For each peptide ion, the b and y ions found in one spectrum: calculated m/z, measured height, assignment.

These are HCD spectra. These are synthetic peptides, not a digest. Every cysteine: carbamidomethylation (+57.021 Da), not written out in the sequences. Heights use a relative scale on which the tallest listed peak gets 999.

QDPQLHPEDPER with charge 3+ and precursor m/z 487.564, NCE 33
175.119 298 y1
244.093 95 b2
304.162 33 y2
341.146 46 b3
371.672 429 y6++
401.214 999 y3
440.201 128 y7++
469.204 12 b4
496.743 28 y8++
516.241 158 y4
560.773 45 y9++
609.299 252 y10++
645.284 135 y5
666.813 11 y11++
742.337 909 y6
879.396 165 y7
992.480 103 y8
1120.538 11 y9

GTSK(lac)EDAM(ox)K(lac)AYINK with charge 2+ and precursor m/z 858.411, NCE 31
147.113 348 y1
159.076 172 b2
246.108 20 b3
261.156 999 y2
374.240 468 y3
381.169 73 b7++
446.225 14 b4
537.303 709 y4
575.267 276 b5
608.340 406 y5
808.456 145 y6
955.492 144 y7
1026.529 105 y8
1141.556 174 y9
1270.598 393 y10
1470.714 75 y11
1557.746 37 y12

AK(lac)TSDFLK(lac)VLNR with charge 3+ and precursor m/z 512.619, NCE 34
175.119 230 y1
272.160 188 b2
289.162 165 y2
351.219 82 y5++
373.208 93 b3
402.246 614 y3
501.314 999 y4
575.267 112 b5
701.430 774 y5
722.336 126 b6
814.515 85 y6
835.420 69 b7

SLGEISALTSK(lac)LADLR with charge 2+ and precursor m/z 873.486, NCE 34
175.119 687 y1
201.123 999 b2
258.145 78 b3
288.203 225 y2
387.187 76 b4
500.271 44 b5
874.499 432 y7
975.547 160 y8
1088.631 96 y9
1159.668 58 y10
1246.700 165 y11

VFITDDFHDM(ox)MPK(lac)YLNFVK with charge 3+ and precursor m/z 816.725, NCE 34
147.113 337 y1
197.128 100 y3++
246.181 176 y2
247.144 999 b2
393.250 160 y3
507.293 195 y4
540.808 114 y8++
620.377 154 y5
783.440 219 y6
805.889 72 y12++
879.423 60 y13++
1044.974 72 y16++
1080.609 351 y8
1090.484 52 b9
1101.516 77 y17++
1101.997 57 b17++
1358.685 65 y10
1368.560 71 b11
1473.712 66 y11

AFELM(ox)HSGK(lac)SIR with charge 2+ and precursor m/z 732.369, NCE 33
175.119 239 y1
219.113 674 b2
288.203 47 y2
348.155 536 b3
375.235 101 y3
428.735 279 y7++
461.239 150 b4
502.253 144 y8++
558.795 78 y9++
608.275 50 b5
623.316 124 y10++
632.373 307 y5
696.851 106 y11++
719.405 775 y6
745.334 58 b6
856.464 999 y7
1003.499 293 y8
1116.583 118 y9
1245.626 58 y10

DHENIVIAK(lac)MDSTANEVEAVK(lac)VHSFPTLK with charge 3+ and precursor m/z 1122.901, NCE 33
147.113 247 y1
253.093 629 b2
260.197 145 y2
361.245 56 y3
382.136 406 b3
458.297 489 y4
496.179 636 b4
546.788 69 b9++
605.366 139 y5
609.263 999 b5
692.398 269 y6
708.331 699 b6
714.398 93 y12++
821.415 660 b7
829.457 507 y7
892.452 433 b8
928.525 254 y8
1092.568 369 b9
1128.641 486 y9
1223.609 91 b10
1227.710 213 y10
1298.747 233 y11
1338.636 94 b11
1425.668 94 b12
1427.789 389 y12
1526.858 184 y13

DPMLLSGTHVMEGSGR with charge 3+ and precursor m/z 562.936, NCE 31
175.119 222 y1
213.087 647 b2
232.140 46 y2
318.642 19 y6++
319.172 31 y3
344.127 759 b3
376.194 309 y4
436.706 533 y8++
457.212 279 b4
476.731 14 b9++
487.230 109 y9++
505.237 258 y5
515.740 276 y10++
526.266 56 b10++
559.256 954 y11++
570.296 123 b5
615.798 999 y12++
636.277 945 y6
656.307 31 b12++
657.328 27 b6
672.340 538 y13++
714.349 15 b7
735.345 572 y7
737.861 215 y14++
786.387 18 y15++
815.397 13 b8
872.404 250 y8
952.456 20 b9
973.452 68 y9
1030.474 159 y10
1051.524 2 b10
1117.505 155 y11
1230.590 42 y12
1343.674 4 y13
1474.714 2 y14

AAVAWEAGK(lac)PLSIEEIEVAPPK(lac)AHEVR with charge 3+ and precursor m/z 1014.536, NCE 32
143.081 107 b2
175.119 83 y1
242.150 345 b3
274.187 34 y2
313.187 272 b4
403.230 43 y3
406.225 26 y6++
454.751 11 y7++
499.266 191 b5
503.277 316 y8++
538.796 91 y9++
611.326 110 y5
627.330 12 b12++
628.309 214 b6
652.852 13 y11++
748.393 45 b14++
756.367 87 b8
811.442 6 y6
869.457 32 b16++
894.978 22 y15++
908.495 76 y7
956.484 209 b9
983.512 4 b18++
1005.548 999 y8
1043.563 396 y18++
1053.536 15 b10
1076.585 454 y9
1143.621 18 y19++
1172.131 170 y20++
1175.653 176 y10
1207.650 190 y21++
1253.652 5 b12
1272.171 168 y22++
1304.696 210 y11
1365.211 59 y23++
1400.729 81 y24++
1417.780 63 y12
1546.822 29 y13
1675.865 57 y14
1788.949 40 y15
1875.981 25 y16